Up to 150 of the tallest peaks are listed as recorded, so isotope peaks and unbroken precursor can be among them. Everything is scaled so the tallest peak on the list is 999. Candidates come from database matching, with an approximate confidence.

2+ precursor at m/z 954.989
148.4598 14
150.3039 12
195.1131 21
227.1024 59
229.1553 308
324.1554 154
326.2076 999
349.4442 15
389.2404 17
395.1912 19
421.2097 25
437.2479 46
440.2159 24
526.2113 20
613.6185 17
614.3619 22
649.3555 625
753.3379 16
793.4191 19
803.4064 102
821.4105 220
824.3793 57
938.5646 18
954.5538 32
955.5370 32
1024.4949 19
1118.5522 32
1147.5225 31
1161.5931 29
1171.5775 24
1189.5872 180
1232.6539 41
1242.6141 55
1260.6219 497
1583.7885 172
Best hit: VHSLPESAPEAAAPPEPPL [good, 90%]
Molecular formula: C86H133N21O28
Monoisotopic mass: 1907.9629 Da
Matched intensity: 91%
Bond coverage: 7 of 18
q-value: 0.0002
From protein: Beta-1-syntrophin (LOC113497148, A0A7E5VVP0)
Location: 504-522
Neutral mass: 1907.963 Da
Residues whose order the peaks leave open: V1-L4, P5-A8, P9-A11, P14-E16, P18-L19
Annotated peaks: 326.2076 (y3), 649.3555 (y6), 1260.6219 (b13), 229.1553 (y2), 821.4105 (b8), 1189.5872 (b12), 1583.7885 (b16), 324.1554 (int(PPE)), 803.4064 (b8-H2O), 227.1024 (int(PE)), 1242.6141 (b13-H2O), 437.2479 (b4), 1118.5522 (b11), 1161.5931 (a12), 421.2097 (int(PPEP)), 440.2159 (int(PEAAA)), 1171.5775 (b12-H2O), 195.1131 (int(PP)), 793.4191 (a8), 395.1912 (int(APPE))

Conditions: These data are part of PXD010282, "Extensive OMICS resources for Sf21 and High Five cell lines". Species in the dataset: Spodoptera frugiperda and Trichoplusia ni. Conditions of this sample: strain: High Five; material: cells; extract: tryptic peptides, high pH reversed-phase prefractionated; method: MaxQuant Andromeda peak list, HCD FTMS. Enzyme: trypsin. Note that fragments of known charge are reported as if singly charged.